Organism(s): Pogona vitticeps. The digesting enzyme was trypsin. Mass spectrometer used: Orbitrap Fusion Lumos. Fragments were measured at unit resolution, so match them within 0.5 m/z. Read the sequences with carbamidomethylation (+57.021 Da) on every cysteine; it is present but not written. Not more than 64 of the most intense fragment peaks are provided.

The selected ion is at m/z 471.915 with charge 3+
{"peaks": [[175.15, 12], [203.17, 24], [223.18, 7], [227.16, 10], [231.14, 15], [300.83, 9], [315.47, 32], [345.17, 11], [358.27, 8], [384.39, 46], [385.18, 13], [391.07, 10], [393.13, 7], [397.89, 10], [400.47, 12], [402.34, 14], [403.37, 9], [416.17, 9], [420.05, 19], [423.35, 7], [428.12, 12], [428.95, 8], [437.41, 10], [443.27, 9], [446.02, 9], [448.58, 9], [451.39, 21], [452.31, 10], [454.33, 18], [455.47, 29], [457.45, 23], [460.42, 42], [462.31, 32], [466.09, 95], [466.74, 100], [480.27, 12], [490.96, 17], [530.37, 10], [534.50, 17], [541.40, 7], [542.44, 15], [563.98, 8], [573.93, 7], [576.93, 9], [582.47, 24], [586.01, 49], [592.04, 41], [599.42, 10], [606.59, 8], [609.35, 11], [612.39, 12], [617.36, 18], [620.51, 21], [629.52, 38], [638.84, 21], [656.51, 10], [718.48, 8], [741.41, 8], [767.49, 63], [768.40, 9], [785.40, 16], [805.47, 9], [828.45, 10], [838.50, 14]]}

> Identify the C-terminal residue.
Arginine (R).

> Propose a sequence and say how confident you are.
1. SRSHTSEAIRNR | very high, 99%

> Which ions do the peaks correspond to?
175.15 y1, 223.18 y3²⁺, 227.16 b2-NH3, 315.47 y5²⁺, 384.39 b7-H2O²⁺, 393.13 b7²⁺, 423.35 y7²⁺, 466.09 prec-H2O³⁺, 542.44 y9²⁺, 586.01 y10²⁺, 620.51 b11²⁺, 629.52 y5, 656.51 b6, 741.41 y6-NH3, 785.40 b7

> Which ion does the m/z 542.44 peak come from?
The ion observed at m/z 542.44 is y9²⁺. It represents the last 9 residues (HTSEAIRNR), charge 2+.